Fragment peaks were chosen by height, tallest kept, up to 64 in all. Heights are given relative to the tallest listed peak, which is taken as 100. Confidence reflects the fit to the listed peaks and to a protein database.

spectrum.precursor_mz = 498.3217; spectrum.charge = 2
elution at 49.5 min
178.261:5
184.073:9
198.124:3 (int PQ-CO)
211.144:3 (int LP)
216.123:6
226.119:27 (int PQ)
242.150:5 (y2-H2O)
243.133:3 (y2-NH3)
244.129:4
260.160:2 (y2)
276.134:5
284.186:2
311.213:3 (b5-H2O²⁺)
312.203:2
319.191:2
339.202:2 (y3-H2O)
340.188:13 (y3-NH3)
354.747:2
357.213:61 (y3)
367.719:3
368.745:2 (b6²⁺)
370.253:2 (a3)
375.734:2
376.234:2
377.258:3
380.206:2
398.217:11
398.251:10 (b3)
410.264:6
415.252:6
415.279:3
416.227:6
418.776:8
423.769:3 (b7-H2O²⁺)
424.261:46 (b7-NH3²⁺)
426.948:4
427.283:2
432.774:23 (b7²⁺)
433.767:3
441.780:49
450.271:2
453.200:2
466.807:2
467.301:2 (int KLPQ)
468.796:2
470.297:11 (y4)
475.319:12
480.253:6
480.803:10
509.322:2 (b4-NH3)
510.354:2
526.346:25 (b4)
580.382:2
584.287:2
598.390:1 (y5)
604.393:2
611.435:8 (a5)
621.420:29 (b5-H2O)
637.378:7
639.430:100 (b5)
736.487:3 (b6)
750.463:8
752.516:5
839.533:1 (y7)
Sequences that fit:
  RQLKLPQI, probability 99%
Calculated mass: 994.6287 Da
Share of listed intensity explained: 65%
Protein: Charged multivesicular body protein 2a (CHMP2A, O43633)
Position in protein: 115-122
Organism: Homo sapiens
Neutral mass: 994.629 Da

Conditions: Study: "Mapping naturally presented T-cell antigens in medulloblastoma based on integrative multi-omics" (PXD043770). The specimen is from Homo sapiens. Recorded for this sample: material: brain tumor tissue; clinical group: medulloblastoma; extract: HLA class I immunoprecipitation (W6/32). No protease was used to prepare these peptides. MS instrument: Orbitrap Fusion Lumos | fragmentation: CID.